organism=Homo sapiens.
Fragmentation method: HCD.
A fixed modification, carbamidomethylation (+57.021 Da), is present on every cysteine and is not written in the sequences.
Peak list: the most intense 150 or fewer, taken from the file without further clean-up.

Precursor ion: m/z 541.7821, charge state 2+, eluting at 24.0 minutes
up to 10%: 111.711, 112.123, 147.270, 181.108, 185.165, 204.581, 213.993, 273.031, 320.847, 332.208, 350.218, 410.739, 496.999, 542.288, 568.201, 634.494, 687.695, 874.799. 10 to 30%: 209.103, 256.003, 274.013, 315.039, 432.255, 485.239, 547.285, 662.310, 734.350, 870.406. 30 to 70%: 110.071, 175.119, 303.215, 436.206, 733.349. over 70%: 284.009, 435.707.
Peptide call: LVHADDEKR [high, 99%]
Modified residues: none
Molecular formula: C45H75N15O16
Theoretical neutral mass: 1081.5516 Da
Precursor mass error: -1.8 ppm
Matched intensity: 70%
Bond coverage: 8 of 8
Protein: Transcription cofactor vestigial-like protein 4 (VGLL4, Q14135)
Location: 14-22
Fragment ions:
y(7) 2+ 435.707
y(6) 733.349
y(7) 2+ M+1 436.206
y(2) 303.215
imm. H 110.071
y(1) 175.119
y(5) 662.310
y(7) 870.406
y(6) M+1 734.350
y(3) 432.255
y(8) 2+ 485.239
int(HA) 209.103
y(4) 547.285
b(3)-H2O 332.208
a(2) 185.165
b(3) 350.218
int(HA-CO) 181.108